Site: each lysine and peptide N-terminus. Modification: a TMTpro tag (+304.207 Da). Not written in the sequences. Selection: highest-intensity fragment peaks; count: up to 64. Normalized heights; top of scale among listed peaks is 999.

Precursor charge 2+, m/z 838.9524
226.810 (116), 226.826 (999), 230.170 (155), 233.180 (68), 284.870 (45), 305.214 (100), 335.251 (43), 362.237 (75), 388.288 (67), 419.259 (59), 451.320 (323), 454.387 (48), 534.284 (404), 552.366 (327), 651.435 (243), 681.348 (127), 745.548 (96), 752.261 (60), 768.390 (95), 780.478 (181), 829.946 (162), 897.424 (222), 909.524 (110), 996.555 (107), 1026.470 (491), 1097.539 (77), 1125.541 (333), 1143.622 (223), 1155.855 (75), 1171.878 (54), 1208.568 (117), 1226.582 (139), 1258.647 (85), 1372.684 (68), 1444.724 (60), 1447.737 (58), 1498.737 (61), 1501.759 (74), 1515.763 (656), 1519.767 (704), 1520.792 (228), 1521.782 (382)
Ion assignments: 451.320 [y1]; 552.366 [y2]; 651.435 [y3]; 780.478 [y4]; 909.524 [y5]; 996.555 [y6]; 1143.622 [y7]; 1258.647 [y8]; 362.237 [b1]; 419.259 [b2]; 534.284 [b3]; 681.348 [b4]; 768.390 [b5]; 897.424 [b6]; 1026.470 [b7]; 1125.541 [b8]; 1226.582 [b9]; 1208.568 [b9-H2O]; 1097.539 [a8]; 829.946 [p-H2O²⁺]; 305.214 [whole tag]
Plausible peptides:
1. GGDFSEEVTK | 99%
Calculated mass: 1675.8914 Da | Precursor mass error: -0.7 ppm | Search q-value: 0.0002 | From protein: Electron transfer flavoprotein-ubiquinone oxidoreductase (etf-QO, Q6MPB3) | Precursor neutral mass: 1675.890 Da | Order not shown by the fragments: none

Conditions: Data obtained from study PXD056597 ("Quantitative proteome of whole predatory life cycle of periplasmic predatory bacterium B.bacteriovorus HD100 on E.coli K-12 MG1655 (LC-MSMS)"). The biological source of the sample is Bdellovibrio bacteriovorus HD100. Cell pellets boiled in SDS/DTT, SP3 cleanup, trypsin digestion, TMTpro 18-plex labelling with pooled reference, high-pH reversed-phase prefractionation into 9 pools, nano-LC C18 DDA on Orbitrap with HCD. Conditions of this sample: strain: HD100 and K-12 MG1655; material: cell pellet; genotype: wild type; medium: Ca/HEPES buffer. Peptides were generated by digestion with trypsin. Instrument | Orbitrap Fusion Lumos.